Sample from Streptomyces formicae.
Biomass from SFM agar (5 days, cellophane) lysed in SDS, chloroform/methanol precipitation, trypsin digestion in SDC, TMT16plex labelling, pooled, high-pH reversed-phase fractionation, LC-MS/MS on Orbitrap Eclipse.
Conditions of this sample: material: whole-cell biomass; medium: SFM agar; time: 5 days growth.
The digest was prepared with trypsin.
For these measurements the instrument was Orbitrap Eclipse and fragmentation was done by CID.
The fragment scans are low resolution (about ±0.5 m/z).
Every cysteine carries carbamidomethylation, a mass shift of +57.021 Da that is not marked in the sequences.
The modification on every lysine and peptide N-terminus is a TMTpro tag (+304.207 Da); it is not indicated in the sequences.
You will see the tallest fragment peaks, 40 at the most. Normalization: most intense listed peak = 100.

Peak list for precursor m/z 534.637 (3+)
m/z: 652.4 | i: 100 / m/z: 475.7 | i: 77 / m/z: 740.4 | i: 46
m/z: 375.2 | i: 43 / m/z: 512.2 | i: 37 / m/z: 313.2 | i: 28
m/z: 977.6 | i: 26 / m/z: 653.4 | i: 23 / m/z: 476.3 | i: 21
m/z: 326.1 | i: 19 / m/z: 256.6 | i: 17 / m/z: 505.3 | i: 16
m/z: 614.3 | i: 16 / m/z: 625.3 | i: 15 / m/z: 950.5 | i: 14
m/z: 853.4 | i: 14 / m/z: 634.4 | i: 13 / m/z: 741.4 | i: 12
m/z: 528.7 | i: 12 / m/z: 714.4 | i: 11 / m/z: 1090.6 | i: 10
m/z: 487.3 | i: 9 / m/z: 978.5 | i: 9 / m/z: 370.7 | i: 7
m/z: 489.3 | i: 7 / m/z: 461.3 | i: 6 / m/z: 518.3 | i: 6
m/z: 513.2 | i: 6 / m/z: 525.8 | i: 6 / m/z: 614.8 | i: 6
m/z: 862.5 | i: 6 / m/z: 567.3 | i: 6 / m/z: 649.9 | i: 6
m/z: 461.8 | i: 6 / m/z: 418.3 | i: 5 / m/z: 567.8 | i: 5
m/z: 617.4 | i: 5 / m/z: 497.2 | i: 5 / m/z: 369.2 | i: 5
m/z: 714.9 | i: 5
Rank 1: LSFPLDIHAER, 99%
PTMs: only the fixed ones | Intensity explained: 85% | Backbone bonds with an ion: 10 of 10 | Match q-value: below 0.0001 | Protein match: Alpha-mannosidase (KY5_7387, A0A291QLT5) | Position in protein: 780-790 | Species: Streptomyces formicae | Order not shown by the fragments: none
Ions assigned: 375.2 is y(3)+, 512.2 is y(4)+, 256.6 is y(4)++, 625.3 is y(5)+, 313.2 is y(5)++, 740.4 is y(6)+, 370.7 is y(6)++, 853.4 is y(7)+, 950.5 is y(8)+, 475.7 is y(8)++, 418.3 is b(1)+, 505.3 is b(2)+, 652.4 is b(3)+, 862.5 is b(5)+, 977.6 is b(6)+, 489.3 is b(6)++, 1090.6 is b(7)+, 614.3 is b(8)++, 649.9 is b(9)++, 714.4 is b(10)++, 487.3 is b(2)-H2O+, 634.4 is b(3)-H2O+, 528.7 is prec-H2O+++, 513.2 is y(4)+ M+1, 653.4 is b(3)+ M+1, 741.4 is y(6)+ M+1, 978.5 is b(6)+ M+1